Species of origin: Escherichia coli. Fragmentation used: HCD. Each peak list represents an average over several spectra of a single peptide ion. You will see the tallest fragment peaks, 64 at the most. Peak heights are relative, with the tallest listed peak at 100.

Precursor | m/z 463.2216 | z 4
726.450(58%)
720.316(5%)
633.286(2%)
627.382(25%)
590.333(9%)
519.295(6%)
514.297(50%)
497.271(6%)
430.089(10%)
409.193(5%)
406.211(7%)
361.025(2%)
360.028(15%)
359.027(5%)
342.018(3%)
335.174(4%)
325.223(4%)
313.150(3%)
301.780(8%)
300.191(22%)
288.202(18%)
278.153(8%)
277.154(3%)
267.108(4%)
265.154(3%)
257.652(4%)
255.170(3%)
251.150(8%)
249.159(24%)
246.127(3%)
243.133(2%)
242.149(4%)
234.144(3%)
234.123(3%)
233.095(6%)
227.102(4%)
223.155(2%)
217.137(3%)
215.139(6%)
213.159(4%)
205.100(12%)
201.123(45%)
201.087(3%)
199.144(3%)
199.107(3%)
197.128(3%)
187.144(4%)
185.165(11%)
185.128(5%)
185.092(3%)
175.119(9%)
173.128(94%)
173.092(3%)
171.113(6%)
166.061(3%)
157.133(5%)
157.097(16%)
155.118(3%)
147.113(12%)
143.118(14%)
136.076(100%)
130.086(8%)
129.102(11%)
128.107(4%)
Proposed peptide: YLTMLHEELSSHMMK (90%)
Molecular formula: C80H128N20O24S3
Bond coverage: 6 of 14
Stretches of unproven order: Y1-L2, T3-L9, S11-H12
Identified fragments:
726.450(58%) none
720.316(5%) y6
633.286(2%) y5
627.382(25%) none
590.333(9%) none
519.295(6%) none
514.297(50%) none
497.271(6%) none
430.089(10%) none
409.193(5%) y3
406.211(7%) none
361.025(2%) none
360.028(15%) none
359.027(5%) none
342.018(3%) none
335.174(4%) none
325.223(4%) none
313.150(3%) none
301.780(8%) none
300.191(22%) none
288.202(18%) none
278.153(8%) y2
277.154(3%) b2
267.108(4%) none
265.154(3%) none
257.652(4%) none
255.170(3%) none
251.150(8%) none
249.159(24%) a2
246.127(3%) none
243.133(2%) none
242.149(4%) none
234.144(3%) none
234.123(3%) none
233.095(6%) none
227.102(4%) none
223.155(2%) none
217.137(3%) none
215.139(6%) none
213.159(4%) none
205.100(12%) y3(2+)
201.123(45%) none
201.087(3%) none
199.144(3%) none
199.107(3%) none
197.128(3%) none
187.144(4%) none
185.165(11%) none
185.128(5%) none
185.092(3%) none
175.119(9%) none
173.128(94%) none
173.092(3%) none
171.113(6%) none
166.061(3%) none
157.133(5%) none
157.097(16%) none
155.118(3%) none
147.113(12%) y1
143.118(14%) none
136.076(100%) immonium Y
130.086(8%) y1-17
129.102(11%) y1-18
128.107(4%) none